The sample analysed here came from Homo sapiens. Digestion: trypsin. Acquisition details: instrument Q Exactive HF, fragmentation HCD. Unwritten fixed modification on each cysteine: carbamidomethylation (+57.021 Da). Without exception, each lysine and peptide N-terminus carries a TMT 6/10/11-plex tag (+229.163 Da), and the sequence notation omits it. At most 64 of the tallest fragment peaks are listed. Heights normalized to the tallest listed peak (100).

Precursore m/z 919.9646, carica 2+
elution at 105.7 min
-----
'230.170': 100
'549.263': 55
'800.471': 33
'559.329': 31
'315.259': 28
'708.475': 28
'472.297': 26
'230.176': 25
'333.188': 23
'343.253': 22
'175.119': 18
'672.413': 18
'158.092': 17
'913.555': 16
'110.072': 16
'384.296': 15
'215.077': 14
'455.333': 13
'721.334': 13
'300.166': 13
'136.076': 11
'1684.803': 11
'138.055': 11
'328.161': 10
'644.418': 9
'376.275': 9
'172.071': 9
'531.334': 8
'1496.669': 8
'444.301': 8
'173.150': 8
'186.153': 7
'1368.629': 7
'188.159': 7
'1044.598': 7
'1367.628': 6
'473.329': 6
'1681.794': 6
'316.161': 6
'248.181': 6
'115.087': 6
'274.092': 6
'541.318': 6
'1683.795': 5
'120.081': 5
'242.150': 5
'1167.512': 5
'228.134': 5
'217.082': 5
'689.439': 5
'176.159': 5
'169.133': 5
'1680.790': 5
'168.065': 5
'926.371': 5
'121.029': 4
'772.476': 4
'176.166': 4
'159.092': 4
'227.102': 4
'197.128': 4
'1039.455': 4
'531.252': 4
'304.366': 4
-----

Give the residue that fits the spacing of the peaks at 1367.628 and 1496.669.
The gap comes to 129.041. The residue that fits is glutamate (E), residue mass 129.043.

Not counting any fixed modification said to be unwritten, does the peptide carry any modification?
No, there is none to report.

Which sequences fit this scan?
{"IESIQLMMDSETGR": "confident"}

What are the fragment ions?
175.119 y1+ | 333.188 y3+ | 549.263 y5+ | 926.371 y8+ | 1039.455 y9+ | 1167.512 y10+ | 1367.628 y12+ | 1496.669 y13+ | 343.253 b1+ | 472.297 b2+ | 559.329 b3+ | 672.413 b4+ | 800.471 b5+ | 913.555 b6+ | 1044.598 b7+ | 158.092 y1-NH3+ | 316.161 y3-NH3+ | 531.252 y5-H2O+ | 541.318 b3-H2O+ | 315.259 a1+ | 444.301 a2+ | 531.334 a3+ | 644.418 a4+ | 772.476 a5+ | 217.082 internal ES | 242.150 internal IQ | 230.170 intact tag | 1368.629 y12+ isotope

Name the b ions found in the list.
b1, b2, b3, b4, b5, b6 and b7.

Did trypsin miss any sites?
Zero missed sites.